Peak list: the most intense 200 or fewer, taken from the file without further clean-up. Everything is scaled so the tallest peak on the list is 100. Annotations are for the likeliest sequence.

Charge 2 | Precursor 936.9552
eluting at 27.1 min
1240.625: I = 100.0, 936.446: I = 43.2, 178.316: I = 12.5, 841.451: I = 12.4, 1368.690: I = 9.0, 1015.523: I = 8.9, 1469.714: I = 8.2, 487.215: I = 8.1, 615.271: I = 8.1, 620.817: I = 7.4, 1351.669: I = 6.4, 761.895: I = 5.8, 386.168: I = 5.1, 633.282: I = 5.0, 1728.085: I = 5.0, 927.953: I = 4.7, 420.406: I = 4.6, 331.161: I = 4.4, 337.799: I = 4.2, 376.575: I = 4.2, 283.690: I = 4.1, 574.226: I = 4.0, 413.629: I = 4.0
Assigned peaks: 841.451 -> y7; 1015.523 -> y9; 1240.625 -> y11; 620.817 -> y11++; 1368.690 -> y12; 633.282 -> b7; 1351.669 -> y12-NH3; 386.168 -> b5-H2O; 487.215 -> b6-H2O; 615.271 -> b7-H2O; 927.953 -> precursor-H2O++; 331.161 -> int SAAT
Sequences that fit:
1) SSSAATQPQSSPAQEQLR, 90%
Mods: none; Elemental formula: C75H125N25O31; Bond coverage: 4 of 17; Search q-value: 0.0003; Protein's organism: Rhodotorula toruloides; Precursor neutral mass: 1871.896 Da; Termini: one end was not made by the enzyme; Residues whose order the peaks leave open: S1-T6, P8-Q9, P12-R18

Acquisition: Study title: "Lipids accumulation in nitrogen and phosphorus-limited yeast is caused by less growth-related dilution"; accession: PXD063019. Species listed for the study: Yarrowia lipolytica and Rhodotorula toruloides. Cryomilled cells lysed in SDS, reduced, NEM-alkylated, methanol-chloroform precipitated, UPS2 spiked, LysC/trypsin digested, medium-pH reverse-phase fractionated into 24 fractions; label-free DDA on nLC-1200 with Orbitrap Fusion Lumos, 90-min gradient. Experimental condition: strain: IFO0880; material: cells; method: label-free data-dependent acquisition, Orbitrap Fusion Lumos. Cleaved with trypsin. Which fragmentation method? HCD.